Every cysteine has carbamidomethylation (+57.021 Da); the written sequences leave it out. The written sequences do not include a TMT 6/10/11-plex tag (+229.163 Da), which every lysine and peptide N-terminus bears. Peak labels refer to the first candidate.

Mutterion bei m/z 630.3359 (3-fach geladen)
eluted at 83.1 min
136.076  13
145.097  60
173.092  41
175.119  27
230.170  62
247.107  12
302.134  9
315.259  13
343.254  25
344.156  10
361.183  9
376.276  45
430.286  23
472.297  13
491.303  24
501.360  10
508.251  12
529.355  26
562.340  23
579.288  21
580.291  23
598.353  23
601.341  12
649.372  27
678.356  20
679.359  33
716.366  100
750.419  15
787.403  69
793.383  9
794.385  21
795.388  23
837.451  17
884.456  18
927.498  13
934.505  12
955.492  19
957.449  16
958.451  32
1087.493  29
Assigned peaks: 376.276 y1+, 491.303 y2+, 562.340 y3+, 649.372 y4+, 750.419 y5+, 837.451 y6+, 934.505 y7+, 343.254 b1+, 472.297 b2+, 601.341 b3+, 716.366 b4+, 787.403 b5+, 884.456 b6+, 955.492 b7+, 315.259 a1+, 927.498 a7+, 230.170 tag ion
Suggested sequence: IEEDAPAPSTSADK
Estimated probability: 0.99
Precursor mass error: +1.4 ppm
Order taken from the database: none

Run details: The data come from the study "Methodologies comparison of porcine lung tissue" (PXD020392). Organism(s): Sus scrofa domesticus. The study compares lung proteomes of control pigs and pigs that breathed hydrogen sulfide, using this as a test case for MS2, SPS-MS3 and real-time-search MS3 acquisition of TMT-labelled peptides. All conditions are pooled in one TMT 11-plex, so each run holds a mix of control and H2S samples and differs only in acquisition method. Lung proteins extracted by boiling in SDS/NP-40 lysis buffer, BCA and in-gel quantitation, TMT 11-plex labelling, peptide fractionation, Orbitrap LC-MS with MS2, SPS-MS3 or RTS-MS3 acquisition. The sample: material: lung tissue; tmt mix: control and hydrogen sulfide inhalation lung samples; fraction: fraction 4. The digest was prepared with trypsin. Spectra from Orbitrap Fusion Lumos, fragmentation method HCD.